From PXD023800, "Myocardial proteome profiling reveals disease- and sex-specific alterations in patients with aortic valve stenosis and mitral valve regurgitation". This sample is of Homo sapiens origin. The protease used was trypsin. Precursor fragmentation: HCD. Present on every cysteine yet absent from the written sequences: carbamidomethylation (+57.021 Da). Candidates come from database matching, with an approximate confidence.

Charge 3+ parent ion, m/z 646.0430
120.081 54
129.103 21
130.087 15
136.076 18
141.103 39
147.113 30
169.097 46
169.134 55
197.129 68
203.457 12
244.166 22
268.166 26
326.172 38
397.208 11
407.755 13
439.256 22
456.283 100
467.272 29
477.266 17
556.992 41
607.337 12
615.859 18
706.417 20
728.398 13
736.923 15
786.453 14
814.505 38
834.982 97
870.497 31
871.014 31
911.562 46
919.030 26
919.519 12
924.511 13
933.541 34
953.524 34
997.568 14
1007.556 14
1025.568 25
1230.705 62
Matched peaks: no ion series assigned
Best match: no confident match
Neutral mass: 1935.107 Da